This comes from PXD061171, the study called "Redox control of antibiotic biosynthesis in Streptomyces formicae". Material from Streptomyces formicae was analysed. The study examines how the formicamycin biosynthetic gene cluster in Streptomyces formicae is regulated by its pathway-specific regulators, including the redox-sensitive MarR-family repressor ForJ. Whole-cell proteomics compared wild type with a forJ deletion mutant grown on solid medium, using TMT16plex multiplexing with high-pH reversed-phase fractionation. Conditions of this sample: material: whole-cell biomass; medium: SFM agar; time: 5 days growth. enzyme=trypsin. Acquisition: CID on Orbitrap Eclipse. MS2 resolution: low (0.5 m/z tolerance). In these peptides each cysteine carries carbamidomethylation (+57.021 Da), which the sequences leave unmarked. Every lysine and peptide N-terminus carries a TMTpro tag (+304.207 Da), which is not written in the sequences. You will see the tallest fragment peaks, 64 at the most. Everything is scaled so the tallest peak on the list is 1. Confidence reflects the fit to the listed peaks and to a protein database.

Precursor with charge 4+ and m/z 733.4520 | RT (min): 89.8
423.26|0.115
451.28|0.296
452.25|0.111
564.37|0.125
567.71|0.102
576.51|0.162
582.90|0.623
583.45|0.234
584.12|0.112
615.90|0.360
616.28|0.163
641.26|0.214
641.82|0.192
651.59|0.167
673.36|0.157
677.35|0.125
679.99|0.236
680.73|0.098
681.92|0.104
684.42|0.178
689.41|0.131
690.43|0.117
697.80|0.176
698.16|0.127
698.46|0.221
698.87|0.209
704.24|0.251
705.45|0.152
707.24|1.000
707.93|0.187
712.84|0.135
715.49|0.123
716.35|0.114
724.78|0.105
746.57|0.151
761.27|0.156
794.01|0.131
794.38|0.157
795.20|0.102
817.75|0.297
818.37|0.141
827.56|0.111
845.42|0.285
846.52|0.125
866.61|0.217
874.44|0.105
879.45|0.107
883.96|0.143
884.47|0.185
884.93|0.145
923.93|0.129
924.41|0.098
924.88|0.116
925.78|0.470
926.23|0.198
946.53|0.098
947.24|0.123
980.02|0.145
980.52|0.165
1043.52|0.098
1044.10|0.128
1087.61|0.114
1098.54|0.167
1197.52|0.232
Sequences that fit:
  GITIGILDSGIDLGHPALKK	secure
Mods: only the fixed ones | Elemental formula: C115[13C]21H231N27[15N]6O36 | Calculated mass: 2929.7786 Da | Precursor error: +0.1 ppm | Protein: Outer membrane stress sensor protease DegS (KY5_2774, A0A291Q840) | Location: 195-214 | Observed mass: 2929.779 Da | Order not fixed by the main ion series: G1-T3, S9-G10, I11-H15, P16-K19
Peak identities:
451.28 y1
582.90 y5++
980.02 y13++
576.51 b3
689.41 b4
746.57 b5
1087.61 b8
616.28 b10++
883.96 b15++
866.61 y2-NH3
452.25 y1 iso1